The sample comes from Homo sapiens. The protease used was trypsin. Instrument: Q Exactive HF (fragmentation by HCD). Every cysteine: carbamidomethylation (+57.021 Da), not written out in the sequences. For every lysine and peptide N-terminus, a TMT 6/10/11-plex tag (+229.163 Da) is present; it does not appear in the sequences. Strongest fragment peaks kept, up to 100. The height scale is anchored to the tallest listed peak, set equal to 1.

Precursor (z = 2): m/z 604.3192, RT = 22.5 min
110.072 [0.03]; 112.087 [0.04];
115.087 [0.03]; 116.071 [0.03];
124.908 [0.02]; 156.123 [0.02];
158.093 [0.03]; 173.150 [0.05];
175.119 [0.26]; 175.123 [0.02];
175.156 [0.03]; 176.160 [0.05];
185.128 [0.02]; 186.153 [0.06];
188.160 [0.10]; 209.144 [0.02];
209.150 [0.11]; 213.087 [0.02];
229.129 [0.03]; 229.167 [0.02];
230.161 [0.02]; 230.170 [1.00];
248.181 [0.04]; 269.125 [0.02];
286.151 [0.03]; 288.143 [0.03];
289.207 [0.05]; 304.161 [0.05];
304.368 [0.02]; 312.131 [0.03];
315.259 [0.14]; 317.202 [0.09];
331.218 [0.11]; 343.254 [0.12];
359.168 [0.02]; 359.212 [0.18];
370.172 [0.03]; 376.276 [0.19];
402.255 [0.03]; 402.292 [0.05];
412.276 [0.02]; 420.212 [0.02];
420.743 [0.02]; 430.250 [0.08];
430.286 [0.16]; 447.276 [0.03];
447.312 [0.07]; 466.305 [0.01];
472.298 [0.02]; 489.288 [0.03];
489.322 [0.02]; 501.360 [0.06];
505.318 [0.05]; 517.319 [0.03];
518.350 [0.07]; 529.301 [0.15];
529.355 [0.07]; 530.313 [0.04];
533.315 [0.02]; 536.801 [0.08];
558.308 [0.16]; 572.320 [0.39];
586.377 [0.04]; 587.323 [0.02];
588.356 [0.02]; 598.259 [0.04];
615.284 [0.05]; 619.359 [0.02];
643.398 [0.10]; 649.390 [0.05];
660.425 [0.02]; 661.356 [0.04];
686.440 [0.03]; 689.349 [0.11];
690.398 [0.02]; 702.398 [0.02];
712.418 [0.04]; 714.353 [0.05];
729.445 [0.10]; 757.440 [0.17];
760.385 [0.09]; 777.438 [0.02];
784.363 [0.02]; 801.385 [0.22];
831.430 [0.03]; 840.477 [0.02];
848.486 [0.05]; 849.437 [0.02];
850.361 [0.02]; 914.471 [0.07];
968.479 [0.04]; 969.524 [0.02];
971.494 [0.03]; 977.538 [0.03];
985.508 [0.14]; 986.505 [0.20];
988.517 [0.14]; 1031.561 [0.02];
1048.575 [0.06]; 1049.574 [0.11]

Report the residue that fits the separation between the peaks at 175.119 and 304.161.
The gap equals 129.042 and corresponds to glutamate (E), which has a residue mass of 129.043.

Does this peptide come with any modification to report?
Yes. The peptide carries the following: oxidation on M7.

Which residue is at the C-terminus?
Residue: arginine (R).

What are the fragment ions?
y1 +R (175.119), y2 +E (304.161), b1 +I (343.254), b2 +S (430.286), b3 +V (529.355), b4 +G (586.377), b5 +G (643.398), b6 +N (757.440), y1-NH3 (158.093), y2-H2O (286.151), y6-CH4SO (615.284), y7-CH4SO (714.353), y8-CH4SO (801.385), b2-H2O (412.276), b7-CH4SO (840.477), b8-CH4SO (969.524), a1 (315.259), a2 (402.292), a3 (501.360), a6 (729.445), p-CH4SO 2+ (572.320), imm(R-NH3) (112.087), whole tag (230.170)

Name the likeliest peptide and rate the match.
ISVGGNM[Oxidation]ER
Confidence: 0.99
Another precursor seems to contribute: EAQMAAK [z=2] - y1 (376.276), b2 (430.250), y2 (447.312), y3 (518.350), b3 (558.308), y4 (649.390), b4 (689.349), b5 (760.385), y6 (848.486)